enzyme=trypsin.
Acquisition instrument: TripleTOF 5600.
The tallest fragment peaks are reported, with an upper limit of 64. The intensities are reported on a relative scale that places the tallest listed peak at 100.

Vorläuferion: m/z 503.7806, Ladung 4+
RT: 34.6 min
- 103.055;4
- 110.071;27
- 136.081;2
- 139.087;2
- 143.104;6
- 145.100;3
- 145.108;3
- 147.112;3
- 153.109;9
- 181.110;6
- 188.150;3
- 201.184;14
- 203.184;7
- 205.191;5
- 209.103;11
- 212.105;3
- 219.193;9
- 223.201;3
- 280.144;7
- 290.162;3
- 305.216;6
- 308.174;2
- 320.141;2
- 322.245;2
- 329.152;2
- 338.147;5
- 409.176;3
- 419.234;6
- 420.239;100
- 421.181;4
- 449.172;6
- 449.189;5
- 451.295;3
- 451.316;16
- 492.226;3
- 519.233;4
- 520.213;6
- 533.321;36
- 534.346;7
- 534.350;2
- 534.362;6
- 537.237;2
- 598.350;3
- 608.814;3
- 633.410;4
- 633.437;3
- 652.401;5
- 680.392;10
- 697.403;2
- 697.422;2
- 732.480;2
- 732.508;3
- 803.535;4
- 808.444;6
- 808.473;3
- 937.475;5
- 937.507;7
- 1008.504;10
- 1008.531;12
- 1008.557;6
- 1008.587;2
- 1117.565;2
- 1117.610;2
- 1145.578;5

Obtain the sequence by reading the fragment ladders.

Given a precursor m/z of 503.7806 and a charge of 4+, the neutral mass equals 2011.093 Da.

y series from the C-terminal end, starting value H2O + H+ (19.018):
y1 451.316: +432.298 = K(+304.21)
y2 598.350: +147.034 = M(+15.99)
y3 697.422: +99.072 = V
From the last y ion to the intact peptide (MH+): 1314.68 = residues not identified by this step

b ladder from the N-terminus, baseline proton = 1.007:
b1 420.239: +419.232 = D with the terminal +304.21
b2 533.321: +113.082 = L/I
b3 680.392: +147.071 = F
b4 808.444: +128.052 = Q
b6 1008.531: +200.087 = perhaps A + E (order unknown)
b7 1145.578: +137.047 = H

From b 1145.578, y 697.422 and the neutral mass: 170.11 = perhaps A + V, or G + L/I (order unknown)

Result: (+304.21)-DLFQ{200.087}H{170.11}VM(+15.99)K(+304.21), incomplete where a mass is shown. Any L could be I.

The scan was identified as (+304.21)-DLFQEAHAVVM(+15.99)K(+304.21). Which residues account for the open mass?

The gap of 200.087 is EA, calculated 200.080.
The gap of 170.11 is AV, calculated 170.106.
Whole peptide: calculated 2011.102 Da, measured 2011.093.

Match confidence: 99%
Ions assigned:
110.071 immonium H
209.103 internal AH
338.147 internal EAH
420.239 b1
451.316 y1
533.321 b2
534.350 y2-CH4SO
598.350 y2
608.814 b8^2
652.401 a3
680.392 b3
697.422 y3
808.444 b4
937.507 b5
1008.531 b6
1145.578 b7